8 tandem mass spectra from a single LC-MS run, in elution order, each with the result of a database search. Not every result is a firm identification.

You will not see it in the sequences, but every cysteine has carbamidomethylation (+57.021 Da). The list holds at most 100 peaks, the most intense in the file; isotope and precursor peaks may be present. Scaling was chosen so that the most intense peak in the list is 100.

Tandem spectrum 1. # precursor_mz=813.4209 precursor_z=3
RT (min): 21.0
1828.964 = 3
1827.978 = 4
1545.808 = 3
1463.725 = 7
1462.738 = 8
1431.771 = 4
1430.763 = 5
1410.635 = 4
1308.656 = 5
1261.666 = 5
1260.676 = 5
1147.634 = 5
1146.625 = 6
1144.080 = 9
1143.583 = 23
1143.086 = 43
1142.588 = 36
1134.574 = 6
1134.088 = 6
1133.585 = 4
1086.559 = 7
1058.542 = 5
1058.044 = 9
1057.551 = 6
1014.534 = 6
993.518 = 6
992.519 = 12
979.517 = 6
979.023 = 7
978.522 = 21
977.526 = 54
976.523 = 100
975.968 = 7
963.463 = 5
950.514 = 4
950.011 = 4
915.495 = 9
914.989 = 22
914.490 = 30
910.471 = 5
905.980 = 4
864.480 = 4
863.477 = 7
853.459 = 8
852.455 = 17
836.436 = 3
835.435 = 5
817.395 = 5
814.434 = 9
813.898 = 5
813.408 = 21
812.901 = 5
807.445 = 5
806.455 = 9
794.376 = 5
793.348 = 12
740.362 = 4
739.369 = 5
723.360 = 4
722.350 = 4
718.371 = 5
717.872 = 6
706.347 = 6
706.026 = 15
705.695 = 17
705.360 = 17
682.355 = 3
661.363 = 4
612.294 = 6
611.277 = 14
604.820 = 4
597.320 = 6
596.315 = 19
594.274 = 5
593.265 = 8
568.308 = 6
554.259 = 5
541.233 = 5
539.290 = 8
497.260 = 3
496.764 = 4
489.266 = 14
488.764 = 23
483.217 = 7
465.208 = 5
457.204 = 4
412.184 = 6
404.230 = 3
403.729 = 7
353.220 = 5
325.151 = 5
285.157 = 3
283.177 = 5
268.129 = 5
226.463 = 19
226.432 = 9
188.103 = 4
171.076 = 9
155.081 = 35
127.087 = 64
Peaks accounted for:
127.087,a2
155.081,b2
171.076,internal P(ox)G
268.129,b3
283.177,internal PGK
285.157,internal GLN
325.151,b4
403.729,y8^2
404.230,y8^2 iso1
412.184,b5
457.204,internal P(ox)GSAGA
465.208,b6-H2O
483.217,b6
488.764,y10^2
489.266,y10^2 iso1
539.290,y5
568.308,internal PGKDGL
593.265,b8-H2O
596.315,y6
597.320,y6 iso1
611.277,b8
806.455,y8
863.477,y9
864.480,y9 iso1
905.980,y19-NH3^2
914.490,y19^2
914.989,y19^2 iso1
915.495,y19^2 iso2
950.011,y20^2
950.514,y20^2 iso1
976.523,y10
977.526,y10 iso1
978.522,y10 iso2
979.517,y10 iso3
1057.551,y23^2
1058.044,y23^2 iso1
1058.542,y23^2 iso2
1133.585,y25-H2O^2
1134.088,y25-H2O^2 iso1
1142.588,y25^2
1143.086,y25^2 iso1
1143.583,y25^2 iso2
1144.080,y25^2 iso3
1146.625,y12
1147.634,y12 iso1
1260.676,y13
1430.763,y15
1431.771,y15 iso1
1462.738,b17
1545.808,y16
1827.978,y19
Leading candidate: GPP(ox)GSAGAPGKDGLNGLP(ox)GPIGPP(ox)GPR, medium, 65%; or something unlisted, very low, 35%

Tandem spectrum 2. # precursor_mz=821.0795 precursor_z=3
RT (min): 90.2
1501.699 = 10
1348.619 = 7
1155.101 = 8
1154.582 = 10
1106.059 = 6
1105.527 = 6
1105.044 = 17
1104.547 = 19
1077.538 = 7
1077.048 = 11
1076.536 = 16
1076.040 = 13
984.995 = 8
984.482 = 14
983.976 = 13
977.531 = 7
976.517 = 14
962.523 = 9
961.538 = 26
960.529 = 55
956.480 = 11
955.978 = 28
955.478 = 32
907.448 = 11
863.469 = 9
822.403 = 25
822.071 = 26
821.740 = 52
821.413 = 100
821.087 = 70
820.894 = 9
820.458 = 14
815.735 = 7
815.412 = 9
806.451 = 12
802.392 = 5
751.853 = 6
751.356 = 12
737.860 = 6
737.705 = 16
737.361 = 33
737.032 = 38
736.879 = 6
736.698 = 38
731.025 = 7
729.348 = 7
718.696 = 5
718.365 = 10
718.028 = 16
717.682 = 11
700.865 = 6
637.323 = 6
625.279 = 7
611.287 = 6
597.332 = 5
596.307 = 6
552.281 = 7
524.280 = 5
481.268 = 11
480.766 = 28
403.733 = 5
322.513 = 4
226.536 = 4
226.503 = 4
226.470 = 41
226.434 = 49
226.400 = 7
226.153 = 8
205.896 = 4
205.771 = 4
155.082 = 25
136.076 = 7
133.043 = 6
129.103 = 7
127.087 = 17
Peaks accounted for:
127.087,a2
155.082,b2
226.153,a3
403.733,y8^2
480.766,y10^2
481.268,y10^2 iso1
524.280,a7
552.281,b7
596.307,y6
736.698,y24^3
737.032,y24^3 iso1
737.361,y24^3 iso2
751.356,b17^2
751.853,b17^2 iso1
806.451,y8
815.412,prec-NH3^3
863.469,y9
955.478,y20^2
955.978,y20^2 iso1
956.480,y20^2 iso2
960.529,y10
961.538,y10 iso1
983.976,y21^2
984.482,y21^2 iso1
1076.040,y23^2
1076.536,y23^2 iso1
1104.547,y24^2
1105.044,y24^2 iso1
1501.699,b17
Leading candidate: GPVGPSGPP(ox)GKDGTSGHPGPIGPP(ox)GPR, very low, 30%; or something unlisted, medium, 70%

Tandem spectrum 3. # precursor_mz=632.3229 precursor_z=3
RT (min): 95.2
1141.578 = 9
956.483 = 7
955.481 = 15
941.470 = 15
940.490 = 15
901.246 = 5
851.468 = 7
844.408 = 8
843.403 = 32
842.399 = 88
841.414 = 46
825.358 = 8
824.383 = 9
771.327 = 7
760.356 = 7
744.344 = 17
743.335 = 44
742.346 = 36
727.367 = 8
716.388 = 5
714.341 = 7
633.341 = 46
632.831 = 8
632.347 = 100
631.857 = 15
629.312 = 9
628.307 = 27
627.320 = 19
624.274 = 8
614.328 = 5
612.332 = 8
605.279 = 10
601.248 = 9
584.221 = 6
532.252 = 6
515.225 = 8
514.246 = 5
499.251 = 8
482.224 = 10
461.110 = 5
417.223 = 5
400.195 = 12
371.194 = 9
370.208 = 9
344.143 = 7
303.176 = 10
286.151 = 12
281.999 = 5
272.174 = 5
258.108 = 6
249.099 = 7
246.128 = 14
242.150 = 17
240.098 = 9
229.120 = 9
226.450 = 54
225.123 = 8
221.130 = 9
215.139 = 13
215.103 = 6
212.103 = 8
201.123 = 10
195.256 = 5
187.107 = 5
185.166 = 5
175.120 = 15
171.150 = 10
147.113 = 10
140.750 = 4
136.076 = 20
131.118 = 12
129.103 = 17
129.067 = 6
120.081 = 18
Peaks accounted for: nothing assigned
Leading candidate: none found

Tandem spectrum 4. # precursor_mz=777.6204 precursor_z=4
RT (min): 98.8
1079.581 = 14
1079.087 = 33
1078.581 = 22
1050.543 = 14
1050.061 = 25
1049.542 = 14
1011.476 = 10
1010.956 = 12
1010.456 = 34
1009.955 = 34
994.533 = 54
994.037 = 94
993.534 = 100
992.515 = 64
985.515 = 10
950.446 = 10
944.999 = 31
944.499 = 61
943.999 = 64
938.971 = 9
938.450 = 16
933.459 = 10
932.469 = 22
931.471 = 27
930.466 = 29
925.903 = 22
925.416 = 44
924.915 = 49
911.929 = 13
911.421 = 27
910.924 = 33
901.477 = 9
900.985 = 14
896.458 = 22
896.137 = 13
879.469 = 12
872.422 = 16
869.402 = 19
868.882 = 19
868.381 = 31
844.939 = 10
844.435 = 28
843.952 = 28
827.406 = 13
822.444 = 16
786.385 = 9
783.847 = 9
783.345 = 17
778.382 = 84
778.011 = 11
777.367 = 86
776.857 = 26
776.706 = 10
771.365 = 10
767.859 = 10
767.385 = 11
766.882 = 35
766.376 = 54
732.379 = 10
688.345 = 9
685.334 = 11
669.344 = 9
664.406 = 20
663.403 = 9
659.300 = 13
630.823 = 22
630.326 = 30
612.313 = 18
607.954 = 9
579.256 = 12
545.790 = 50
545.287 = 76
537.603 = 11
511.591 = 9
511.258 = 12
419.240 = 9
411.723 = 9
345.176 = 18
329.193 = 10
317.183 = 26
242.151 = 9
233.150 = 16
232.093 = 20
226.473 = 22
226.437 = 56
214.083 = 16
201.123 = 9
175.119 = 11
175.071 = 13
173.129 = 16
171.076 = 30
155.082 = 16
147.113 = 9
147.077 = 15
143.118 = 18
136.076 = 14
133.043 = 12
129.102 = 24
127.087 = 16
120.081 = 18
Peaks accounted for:
127.087,b2-NH3^2
133.043,C(cam) immonium
175.119,y1
329.193,y3
411.723,y8^2
545.287,y11^2
545.790,y11^2 iso1
579.256,b15^3
612.313,y6
630.326,y13^2
630.823,y13^2 iso1
659.300,b5
771.365,y23^3
783.345,b13^2
783.847,b13^2 iso1
822.444,y8
868.381,b15^2
868.882,b15^2 iso1
879.469,y9
924.915,b16^2
925.416,b16^2 iso1
992.515,y10
1009.955,b18^2
1010.456,b18^2 iso1
1010.956,b18^2 iso2
1011.476,y21-NH3^2
Leading candidate: IRNCDHCLSQHGSP(ox)GIP(ox)GPP(ox)GPIGPEGPR, medium, 70%; or something unlisted, very low, 30%

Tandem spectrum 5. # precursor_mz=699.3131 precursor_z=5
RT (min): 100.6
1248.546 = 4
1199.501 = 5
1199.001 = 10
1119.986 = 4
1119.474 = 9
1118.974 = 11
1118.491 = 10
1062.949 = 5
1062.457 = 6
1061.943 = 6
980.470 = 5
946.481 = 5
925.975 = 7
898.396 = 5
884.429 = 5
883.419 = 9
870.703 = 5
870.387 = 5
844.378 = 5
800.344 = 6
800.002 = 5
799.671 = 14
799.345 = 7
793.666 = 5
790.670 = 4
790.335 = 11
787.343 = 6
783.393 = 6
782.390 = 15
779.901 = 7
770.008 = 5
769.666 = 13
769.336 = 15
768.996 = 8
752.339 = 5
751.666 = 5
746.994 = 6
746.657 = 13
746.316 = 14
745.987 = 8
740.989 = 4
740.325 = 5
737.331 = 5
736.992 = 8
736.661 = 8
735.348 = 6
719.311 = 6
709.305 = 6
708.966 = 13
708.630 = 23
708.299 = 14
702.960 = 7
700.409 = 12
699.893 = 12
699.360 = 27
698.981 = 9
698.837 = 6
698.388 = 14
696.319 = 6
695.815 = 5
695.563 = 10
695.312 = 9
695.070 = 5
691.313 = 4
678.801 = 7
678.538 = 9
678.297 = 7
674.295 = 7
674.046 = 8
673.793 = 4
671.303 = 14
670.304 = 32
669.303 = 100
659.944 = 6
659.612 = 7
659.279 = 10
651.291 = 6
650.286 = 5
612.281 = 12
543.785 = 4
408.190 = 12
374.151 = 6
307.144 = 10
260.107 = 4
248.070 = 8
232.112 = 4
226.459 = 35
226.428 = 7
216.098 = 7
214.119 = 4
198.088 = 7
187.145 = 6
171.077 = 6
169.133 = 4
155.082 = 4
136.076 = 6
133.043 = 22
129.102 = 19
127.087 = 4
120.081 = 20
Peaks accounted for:
120.081,F immonium
129.102,y1-H2O
133.043,C(cam) immonium
248.070,b2
307.144,y2
374.151,internal CVN
408.190,y3
612.281,y5
651.291,y6-H2O
659.279,b16^3
659.612,b16^3 iso1
659.944,b16^3 iso2
669.303,y6
670.304,y6 iso1
671.303,y6 iso2
691.313,a6
708.299,b17^3
708.630,b17^3 iso1
708.966,b17^3 iso2
709.305,b17^3 iso3
719.311,b6
745.987,b18^3
746.316,b18^3 iso1
782.390,y7
783.393,y7 iso1
787.343,b13^2
799.345,b19^3
844.378,b14^2
870.387,b21^3
883.419,y8
884.429,y8 iso1
980.470,y9-NH3
1061.943,b17^2
1118.491,b18^2
Leading candidate: SCKDLDECATKQHNCQFLCVNTIGGFTCK with an M+1 precursor, high, 99%

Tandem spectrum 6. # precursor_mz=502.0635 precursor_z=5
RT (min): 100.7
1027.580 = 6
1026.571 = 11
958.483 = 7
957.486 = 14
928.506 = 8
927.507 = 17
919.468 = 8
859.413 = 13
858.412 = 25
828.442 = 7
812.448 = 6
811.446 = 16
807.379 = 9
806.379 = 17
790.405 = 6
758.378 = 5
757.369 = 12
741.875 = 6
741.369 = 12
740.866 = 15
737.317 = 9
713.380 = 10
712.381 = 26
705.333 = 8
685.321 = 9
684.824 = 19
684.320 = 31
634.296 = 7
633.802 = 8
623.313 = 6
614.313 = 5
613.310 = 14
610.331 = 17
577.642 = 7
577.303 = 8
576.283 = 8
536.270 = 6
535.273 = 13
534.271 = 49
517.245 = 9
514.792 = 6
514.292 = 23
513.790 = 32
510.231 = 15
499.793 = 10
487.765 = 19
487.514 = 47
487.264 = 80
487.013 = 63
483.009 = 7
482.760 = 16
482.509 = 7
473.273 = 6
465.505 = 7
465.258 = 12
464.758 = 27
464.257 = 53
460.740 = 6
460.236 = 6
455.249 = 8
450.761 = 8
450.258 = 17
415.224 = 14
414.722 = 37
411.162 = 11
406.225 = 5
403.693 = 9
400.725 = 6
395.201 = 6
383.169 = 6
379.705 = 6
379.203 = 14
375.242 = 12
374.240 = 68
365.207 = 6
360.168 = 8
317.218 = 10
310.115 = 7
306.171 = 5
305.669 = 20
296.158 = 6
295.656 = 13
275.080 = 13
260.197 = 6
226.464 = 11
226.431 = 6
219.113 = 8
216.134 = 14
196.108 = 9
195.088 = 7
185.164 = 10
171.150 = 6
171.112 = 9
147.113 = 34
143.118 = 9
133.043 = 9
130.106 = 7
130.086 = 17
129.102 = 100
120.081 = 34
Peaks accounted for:
120.081,F immonium
129.102,y1-H2O
130.086,y1-NH3
130.106,y1-H2O iso1
133.043,C(cam) immonium
143.118,internal AV-CO
147.113,y1
171.112,internal AV
195.088,internal GH
216.134,b2
219.113,internal FA
260.197,y2
275.080,internal CGG
305.669,b6^2
306.171,b6^2 iso1
310.115,internal DGH
317.218,y3
374.240,y4
375.242,y4 iso1
379.203,b7^2
379.705,b7^2 iso1
395.201,internal GTVH
411.162,internal TDGH
414.722,b8^2
415.224,b8^2 iso1
455.249,b9-H2O^2
464.257,b9^2
464.758,b9^2 iso1
465.258,b9^2 iso2
473.273,b5
513.790,b10^2
514.292,b10^2 iso1
514.792,b10^2 iso2
517.245,y5-NH3
534.271,y5
535.273,y5 iso1
576.283,y12^2
610.331,b6
633.802,y13^2
684.320,y14^2
684.824,y14^2 iso1
685.321,y14^2 iso2
740.866,y15^2
741.369,y15^2 iso1
741.875,y15^2 iso2
757.369,y8
758.378,y8 iso1
790.405,y16^2
828.442,b8
858.412,y9
859.413,y9 iso1
927.507,b9
928.506,b9 iso1
957.486,y10
958.483,y10 iso1
1026.571,b10
1027.580,b10 iso1
Leading candidate: SKGTVHFAVVITDGHVTGS(-h2o)PCGGIK, medium, 80%; or SKGTVHFAVVITDGHVT(-h2o)GSPCGGIK, very low, 5%; or something unlisted, very low, 15%

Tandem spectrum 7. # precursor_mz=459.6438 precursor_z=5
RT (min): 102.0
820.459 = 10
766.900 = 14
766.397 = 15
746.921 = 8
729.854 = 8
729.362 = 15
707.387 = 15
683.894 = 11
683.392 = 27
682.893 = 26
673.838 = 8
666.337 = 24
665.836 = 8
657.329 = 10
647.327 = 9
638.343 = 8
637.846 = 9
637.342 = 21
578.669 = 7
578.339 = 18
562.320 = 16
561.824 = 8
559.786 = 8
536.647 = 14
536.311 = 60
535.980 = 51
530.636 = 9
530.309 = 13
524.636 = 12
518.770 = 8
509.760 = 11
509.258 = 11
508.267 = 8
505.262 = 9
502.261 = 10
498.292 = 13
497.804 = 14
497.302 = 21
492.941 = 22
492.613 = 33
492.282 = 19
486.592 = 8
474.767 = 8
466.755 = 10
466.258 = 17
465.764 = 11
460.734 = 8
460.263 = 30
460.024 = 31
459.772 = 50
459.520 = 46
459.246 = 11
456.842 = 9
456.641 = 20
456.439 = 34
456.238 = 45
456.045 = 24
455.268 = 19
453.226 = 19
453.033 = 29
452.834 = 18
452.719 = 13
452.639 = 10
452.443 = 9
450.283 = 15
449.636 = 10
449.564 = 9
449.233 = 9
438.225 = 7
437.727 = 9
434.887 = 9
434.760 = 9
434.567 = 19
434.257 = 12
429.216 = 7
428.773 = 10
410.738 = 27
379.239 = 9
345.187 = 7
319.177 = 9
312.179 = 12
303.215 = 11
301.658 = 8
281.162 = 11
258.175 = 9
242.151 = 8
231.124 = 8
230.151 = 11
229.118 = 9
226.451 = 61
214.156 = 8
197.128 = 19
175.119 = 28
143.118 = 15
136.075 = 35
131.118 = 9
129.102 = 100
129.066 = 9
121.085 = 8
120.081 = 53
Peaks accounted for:
120.081,b2-H2O^2
175.119,y1
281.162,y4-NH3^2
303.215,y2
345.187,y5-H2O^2
410.738,y6^2
437.727,b8-H2O^2
438.225,b8-H2O^2 iso1
450.283,y3
456.045,prec-H2O^5
456.238,prec-NH3^5
456.439,prec-NH3^5 iso1
456.641,prec-NH3^5 iso2
456.842,prec-NH3^5 iso3
465.764,y7-H2O^2
466.258,y7-NH3^2
466.755,y7-NH3^2 iso1
474.767,y7^2
502.261,b9-H2O^2
578.339,y4
637.342,y10^2
637.846,y10^2 iso1
638.343,y10^2 iso2
647.327,b6-NH3
673.838,b12^2
707.387,y5
729.362,b13-NH3^2
766.397,y12^2
766.900,y12^2 iso1
820.459,y6
Leading candidate: QKHAQAVEELT(-h2o)EQLEQFKR, low, 55%; or QKHAQAVE(-h2o)ELTEQLEQFKR, very low, 15%; or QKHAQAVEELTE(-h2o)QLEQFKR, very low, 15%; or QKHAQAVEE(-h2o)LTEQLEQFKR, very low, 5%

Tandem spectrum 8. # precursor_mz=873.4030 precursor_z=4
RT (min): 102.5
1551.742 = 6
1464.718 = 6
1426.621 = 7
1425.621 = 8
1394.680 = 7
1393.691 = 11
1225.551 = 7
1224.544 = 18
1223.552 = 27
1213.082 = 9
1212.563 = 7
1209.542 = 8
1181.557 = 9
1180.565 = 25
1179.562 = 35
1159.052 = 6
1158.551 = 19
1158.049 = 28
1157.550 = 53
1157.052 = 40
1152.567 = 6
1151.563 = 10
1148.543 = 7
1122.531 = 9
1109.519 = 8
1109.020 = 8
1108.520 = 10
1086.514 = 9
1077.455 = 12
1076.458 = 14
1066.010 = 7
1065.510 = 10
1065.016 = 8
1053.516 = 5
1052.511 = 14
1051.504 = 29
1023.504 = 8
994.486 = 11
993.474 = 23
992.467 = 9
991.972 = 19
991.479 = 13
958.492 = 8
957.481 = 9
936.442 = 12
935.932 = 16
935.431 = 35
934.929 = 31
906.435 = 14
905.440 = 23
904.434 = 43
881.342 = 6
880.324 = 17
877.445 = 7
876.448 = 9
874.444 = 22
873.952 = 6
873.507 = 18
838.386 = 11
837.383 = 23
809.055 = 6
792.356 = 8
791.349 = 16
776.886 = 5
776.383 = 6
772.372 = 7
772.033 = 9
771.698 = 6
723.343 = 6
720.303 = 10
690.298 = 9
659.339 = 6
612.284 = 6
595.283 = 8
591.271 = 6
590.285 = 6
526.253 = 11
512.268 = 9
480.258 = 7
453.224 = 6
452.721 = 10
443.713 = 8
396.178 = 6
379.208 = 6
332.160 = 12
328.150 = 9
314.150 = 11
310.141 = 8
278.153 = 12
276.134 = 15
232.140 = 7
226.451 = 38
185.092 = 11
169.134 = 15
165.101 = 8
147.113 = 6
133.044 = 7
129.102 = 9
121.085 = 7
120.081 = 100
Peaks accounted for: nothing assigned
Leading candidate: none found

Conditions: The material is from Homo sapiens. The study develops injectable hydrogels from decellularized human placental extracellular matrix, with and without tannic acid crosslinking, for wound healing. Proteomics was used to characterise the protein content of the decellularized placental matrix; the runs form no compared groups. Placental ECM proteins extracted, trypsin digested, C18 desalted; label-free reverse-phase nanoLC (Vanquish Neo) on Orbitrap Exploris 480 with FAIMS Pro. Experimental condition: material: decellularized placental extracellular matrix. The protein sample was treated with trypsin for digestion. Data acquired on Orbitrap Exploris 480.